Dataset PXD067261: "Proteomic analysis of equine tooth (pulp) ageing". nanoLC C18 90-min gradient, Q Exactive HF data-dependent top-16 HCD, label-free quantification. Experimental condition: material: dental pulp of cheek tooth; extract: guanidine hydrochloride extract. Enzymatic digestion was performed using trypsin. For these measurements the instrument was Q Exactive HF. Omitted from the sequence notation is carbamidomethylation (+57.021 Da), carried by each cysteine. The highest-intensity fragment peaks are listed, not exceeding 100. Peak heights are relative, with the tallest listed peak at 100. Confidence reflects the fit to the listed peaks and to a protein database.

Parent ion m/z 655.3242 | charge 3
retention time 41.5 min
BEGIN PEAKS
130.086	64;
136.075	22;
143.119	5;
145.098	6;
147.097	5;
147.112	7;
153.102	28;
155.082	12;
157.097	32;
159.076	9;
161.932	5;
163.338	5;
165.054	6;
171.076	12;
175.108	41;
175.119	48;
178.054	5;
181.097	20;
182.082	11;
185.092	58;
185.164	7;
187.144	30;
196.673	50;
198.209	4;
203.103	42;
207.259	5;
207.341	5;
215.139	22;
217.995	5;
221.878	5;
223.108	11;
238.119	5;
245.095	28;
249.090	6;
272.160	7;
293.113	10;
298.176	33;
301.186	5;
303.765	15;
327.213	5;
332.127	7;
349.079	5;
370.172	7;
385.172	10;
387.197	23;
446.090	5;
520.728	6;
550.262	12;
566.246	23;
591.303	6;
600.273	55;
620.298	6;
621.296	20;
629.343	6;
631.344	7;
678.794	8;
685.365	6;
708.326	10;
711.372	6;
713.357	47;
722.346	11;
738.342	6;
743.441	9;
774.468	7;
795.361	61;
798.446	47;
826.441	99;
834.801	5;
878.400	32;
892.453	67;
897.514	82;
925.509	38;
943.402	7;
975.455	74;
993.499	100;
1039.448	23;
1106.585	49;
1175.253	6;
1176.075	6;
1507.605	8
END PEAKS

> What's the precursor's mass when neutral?
1962.951 Da, from (m/z − 1.00728) × 3.

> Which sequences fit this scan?
RGEQELLVPM[Oxidation]SSAYPDR (confident, 99%)

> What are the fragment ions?
826.441 is b7, 897.514 is a8, 975.455 is y9-64, 795.361 is y7, 600.273 is b5, 175.119 is y1, 713.357 is b6, 798.446 is a7, 925.509 is b8, 878.400 is y8-64, 1039.448 is y9, 387.197 is y3, 136.075 is Imm-Y, 621.296 is y5, 550.262 is y4, 708.326 is y6, 370.172 is y3-17, 332.127 is PM[Oxidation]S internal, 685.365 is a6, 620.298 is b11-17^2

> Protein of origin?
Alpha-1-B glycoprotein (A1BG, F6VJR6), residues 248 to 264.

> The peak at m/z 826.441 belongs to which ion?
Peak at m/z 826.441, assigned b7: the first 7 residues (RGEQELL), charge 1+.

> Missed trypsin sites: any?
1 left uncut: after R1.